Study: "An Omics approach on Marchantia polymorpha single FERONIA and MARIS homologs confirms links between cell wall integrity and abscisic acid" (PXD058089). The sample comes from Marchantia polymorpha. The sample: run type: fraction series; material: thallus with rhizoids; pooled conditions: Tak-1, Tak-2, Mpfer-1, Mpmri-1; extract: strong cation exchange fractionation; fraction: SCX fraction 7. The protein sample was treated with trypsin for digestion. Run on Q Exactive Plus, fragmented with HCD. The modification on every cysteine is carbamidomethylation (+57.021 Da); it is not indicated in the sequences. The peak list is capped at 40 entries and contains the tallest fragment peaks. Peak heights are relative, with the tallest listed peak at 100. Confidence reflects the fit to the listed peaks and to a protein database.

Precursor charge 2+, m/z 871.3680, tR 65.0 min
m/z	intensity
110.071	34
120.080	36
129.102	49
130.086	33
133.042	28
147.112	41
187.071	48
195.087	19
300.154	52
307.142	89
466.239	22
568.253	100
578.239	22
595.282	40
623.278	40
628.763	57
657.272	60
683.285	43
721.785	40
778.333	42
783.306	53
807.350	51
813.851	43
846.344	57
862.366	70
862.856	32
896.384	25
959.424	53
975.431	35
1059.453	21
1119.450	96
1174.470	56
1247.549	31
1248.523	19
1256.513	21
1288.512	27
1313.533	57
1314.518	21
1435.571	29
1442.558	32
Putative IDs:
#1 DALEGHCIYDGGFCK | 99%
Modified residues: only the fixed ones; Calculated monoisotopic mass: 1740.7236 Da; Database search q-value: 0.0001
Identified fragments: [(147.112, "y1"), (307.142, "y2"), (568.253, "y5"), (683.285, "y6"), (846.344, "y7"), (959.424, "y8"), (1119.450, "y9"), (1256.513, "y10"), (628.763, "y10++"), (1313.533, "y11"), (657.272, "y11++"), (1442.558, "y12"), (721.785, "y12++"), (778.333, "y13++"), (813.851, "y14++"), (187.071, "b2"), (300.154, "b3"), (623.278, "b6"), (783.306, "b7"), (896.384, "b8"), (1059.453, "b9"), (1174.470, "b10"), (1288.512, "b12"), (1435.571, "b13"), (129.102, "y1-H2O"), (130.086, "y1-NH3"), (595.282, "a6"), (862.366, "prec-H2O++"), (862.856, "prec-NH3++"), (195.087, "int(GH)"), (110.071, "immonium H"), (120.080, "immonium F"), (133.042, "immonium C(cam)")]